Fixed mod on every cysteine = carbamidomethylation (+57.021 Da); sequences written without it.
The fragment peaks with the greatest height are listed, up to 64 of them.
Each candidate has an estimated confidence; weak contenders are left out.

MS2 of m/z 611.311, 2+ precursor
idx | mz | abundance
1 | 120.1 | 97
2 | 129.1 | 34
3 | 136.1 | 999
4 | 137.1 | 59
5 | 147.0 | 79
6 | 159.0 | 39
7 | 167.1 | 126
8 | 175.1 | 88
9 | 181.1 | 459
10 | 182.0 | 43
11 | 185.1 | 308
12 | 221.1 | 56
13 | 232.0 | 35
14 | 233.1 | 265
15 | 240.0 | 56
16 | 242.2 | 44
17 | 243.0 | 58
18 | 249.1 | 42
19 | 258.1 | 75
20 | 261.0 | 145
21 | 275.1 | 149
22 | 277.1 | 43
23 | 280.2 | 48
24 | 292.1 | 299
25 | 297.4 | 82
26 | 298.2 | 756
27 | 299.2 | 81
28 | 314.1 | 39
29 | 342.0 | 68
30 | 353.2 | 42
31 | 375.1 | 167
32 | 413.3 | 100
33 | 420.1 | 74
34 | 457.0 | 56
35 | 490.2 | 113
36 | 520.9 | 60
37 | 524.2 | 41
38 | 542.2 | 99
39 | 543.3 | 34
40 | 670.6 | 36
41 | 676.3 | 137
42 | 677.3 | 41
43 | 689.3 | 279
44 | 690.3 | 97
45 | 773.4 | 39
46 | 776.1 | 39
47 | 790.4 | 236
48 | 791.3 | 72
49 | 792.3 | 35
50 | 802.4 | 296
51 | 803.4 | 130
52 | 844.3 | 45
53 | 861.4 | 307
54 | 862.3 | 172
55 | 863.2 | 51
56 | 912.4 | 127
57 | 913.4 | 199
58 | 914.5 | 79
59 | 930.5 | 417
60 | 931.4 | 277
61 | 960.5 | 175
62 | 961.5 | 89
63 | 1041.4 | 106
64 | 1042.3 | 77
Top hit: YQQLFEDIR[+10.0083]
Conf.: very strong
Share of listed intensity explained: 45%; Source protein: DNA replication licensing factor MCM4 (MCM4, P33991); Neutral mass: 1220.607 Da
Matched peaks:
- imm F, 120.1
- y1-H2O, 167.1
- y1, 185.1
- b2-NH3, 275.1
- y2-H2O, 280.2
- b2, 292.1
- y2, 298.2
- y3, 413.3
- b3, 420.1
- y4-H2O, 524.2
- y4, 542.2
- y4 iso1, 543.3
- y5, 689.3
- y5 iso1, 690.3
- y6, 802.4
- y6 iso1, 803.4
- y7-H2O, 912.4
- y7-NH3, 913.4
- y7-NH3 iso1, 914.5
- y7, 930.5
- y7 iso1, 931.4

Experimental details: Species of origin: Homo sapiens. Source instrument: Orbitrap Fusion. Fragment m/z values are accurate only to about 0.5.